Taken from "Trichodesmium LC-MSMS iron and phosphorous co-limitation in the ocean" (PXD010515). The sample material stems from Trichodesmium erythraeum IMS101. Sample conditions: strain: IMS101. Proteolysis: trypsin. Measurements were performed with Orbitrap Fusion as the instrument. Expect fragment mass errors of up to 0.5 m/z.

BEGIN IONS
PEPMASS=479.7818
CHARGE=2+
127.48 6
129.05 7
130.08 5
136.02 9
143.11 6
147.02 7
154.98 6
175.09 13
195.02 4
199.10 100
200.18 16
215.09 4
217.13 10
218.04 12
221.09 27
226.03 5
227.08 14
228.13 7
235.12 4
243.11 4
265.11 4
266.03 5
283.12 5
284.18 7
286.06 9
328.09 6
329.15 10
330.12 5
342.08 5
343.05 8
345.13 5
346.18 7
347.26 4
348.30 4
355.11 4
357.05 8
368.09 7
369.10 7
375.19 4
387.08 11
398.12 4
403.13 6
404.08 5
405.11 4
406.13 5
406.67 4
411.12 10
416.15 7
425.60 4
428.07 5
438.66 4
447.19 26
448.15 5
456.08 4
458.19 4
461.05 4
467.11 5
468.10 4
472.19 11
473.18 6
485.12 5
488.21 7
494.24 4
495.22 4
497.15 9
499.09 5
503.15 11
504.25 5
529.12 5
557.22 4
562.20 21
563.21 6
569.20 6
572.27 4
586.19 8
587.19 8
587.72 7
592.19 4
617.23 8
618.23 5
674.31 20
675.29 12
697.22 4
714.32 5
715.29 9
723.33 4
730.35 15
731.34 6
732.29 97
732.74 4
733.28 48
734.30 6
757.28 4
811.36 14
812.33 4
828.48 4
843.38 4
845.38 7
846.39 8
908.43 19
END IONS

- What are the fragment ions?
  147.02: y1 | 218.04: y2 | 346.18: y3 | 447.19: y4 | 562.20: y5 | 675.29: y6 | 732.29: y7 | 845.38: y8 | 227.08: b2 | 284.18: b3 | 129.05: y1-H2O | 328.09: y3-H2O | 714.32: y7-H2O | 715.29: y7-NH3 | 266.03: b3-H2O | 494.24: b5-H2O | 723.33: b7-H2O | 199.10: a2 | 329.15: y3-NH3 or y6-H2O^2 | 448.15: y4 iso1 | 563.21: y5 iso1

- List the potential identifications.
  LIGIDTQAK [99%]

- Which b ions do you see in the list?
  b2 and b3.

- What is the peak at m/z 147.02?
  That peak, m/z 147.02, is y1: the last residue (K), charge 1+.

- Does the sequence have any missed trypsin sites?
  Count: 0.